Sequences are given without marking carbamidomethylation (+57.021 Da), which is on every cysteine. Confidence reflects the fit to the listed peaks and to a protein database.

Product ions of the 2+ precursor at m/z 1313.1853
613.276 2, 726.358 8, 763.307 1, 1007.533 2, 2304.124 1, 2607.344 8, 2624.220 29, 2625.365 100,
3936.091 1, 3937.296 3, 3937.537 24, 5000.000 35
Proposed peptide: EHQFAIPAINVTSSSAINSVLEAAR
Estimated probability: 0.60
Competing matches: another sequence or form (confidence 0.40)
Observed mass: 2624.356 Da
Interpreted peaks:
m/z 613.276: b5
m/z 726.358: b6
m/z 1007.533: b9
m/z 2625.365: parent

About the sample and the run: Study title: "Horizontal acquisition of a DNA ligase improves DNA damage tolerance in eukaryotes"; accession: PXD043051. The material is from Adineta vaga. Soluble protein extraction by Dounce lysis, dialysis, FASP tryptic digestion, nanoUHPLC (C18 25 cm) on timsTOF Pro (Bruker) nanoLC-MS/MS. Sample details: material: whole animal soluble protein extract. Proteins were cut into peptides with trypsin. What were the spectra measured on? timsTOF Pro.